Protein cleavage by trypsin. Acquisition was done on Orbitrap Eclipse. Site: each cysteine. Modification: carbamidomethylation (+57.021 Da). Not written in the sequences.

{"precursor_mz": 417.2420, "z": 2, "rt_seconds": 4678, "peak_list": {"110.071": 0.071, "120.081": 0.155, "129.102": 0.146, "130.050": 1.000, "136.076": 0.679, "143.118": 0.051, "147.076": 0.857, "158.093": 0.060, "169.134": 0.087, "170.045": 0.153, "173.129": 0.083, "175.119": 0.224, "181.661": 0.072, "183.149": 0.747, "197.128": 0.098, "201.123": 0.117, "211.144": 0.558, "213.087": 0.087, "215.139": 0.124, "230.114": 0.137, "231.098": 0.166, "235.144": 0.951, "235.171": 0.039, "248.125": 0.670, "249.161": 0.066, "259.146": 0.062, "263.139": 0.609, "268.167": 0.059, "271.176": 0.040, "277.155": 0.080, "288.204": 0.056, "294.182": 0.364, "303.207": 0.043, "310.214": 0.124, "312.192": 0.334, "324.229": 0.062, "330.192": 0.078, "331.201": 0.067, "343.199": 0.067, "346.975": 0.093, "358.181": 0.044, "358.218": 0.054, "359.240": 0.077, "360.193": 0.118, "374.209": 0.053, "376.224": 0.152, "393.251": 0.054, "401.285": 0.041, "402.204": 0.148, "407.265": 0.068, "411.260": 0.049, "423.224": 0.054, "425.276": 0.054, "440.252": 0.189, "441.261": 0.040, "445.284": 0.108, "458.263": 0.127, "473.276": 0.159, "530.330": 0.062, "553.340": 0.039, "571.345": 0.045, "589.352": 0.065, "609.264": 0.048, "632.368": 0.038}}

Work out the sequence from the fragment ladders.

Precursor at m/z 417.2420 and 2+, hence neutral mass 832.469 Da.

y series read C-terminus first; origin at water plus a proton (19.018):
y1 147.076: +128.058 = Q
y2 248.125: +101.049 = T
y4 458.263: +210.138 = perhaps L/I + P (order unknown)
y5 571.345: +113.082 = L/I
MH+ exceeds the last y ion by 262.13, corresponding to perhaps V + Y (order unknown)

The b ladder begins at 1.007 (a proton) and is read from the N-terminus:
b2 263.139: +262.132 = perhaps V + Y (order unknown)
b3 376.224: +113.085 = L/I
b4 473.276: +97.052 = P
Delta (MH+ - H2O - last b): 342.19 = perhaps R + W (order unknown)

Given the precursor mass, the b ion at 473.276 and the y ion at 248.125 break bonds that are 113.08 apart: L/I

Putting the steps together: <262.132>LPLTQ. This is not a full sequence. L = Leu or Ile.

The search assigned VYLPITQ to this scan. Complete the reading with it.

262.132: VY, 262.132 by calculation
Total: 832.469 Da calculated, 832.469 Da from the precursor.

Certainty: confident, 99%
Fragment matches:
ion	m/z
y1 +Q	147.076
y2 +T	248.125
y4 +PI	458.263
y5 +L	571.345
b2 +VY	263.139
b3 +L	376.224
b4 +P	473.276
y1-NH3	130.050
y2-H2O	230.114
y2-NH3	231.098
y3-H2O	343.199
y4-H2O	440.252
y5-H2O	553.340
a2	235.144
a4	445.284
int LP-CO	183.149
int IT-H2O	197.128
int LP	211.144
int IT	215.139
int YL-CO	249.161
int YL	277.155
int PIT-H2O	294.182
int PIT	312.192
int LPI	324.229
int YLP	374.209
int LPIT	425.276
imm. Y	136.076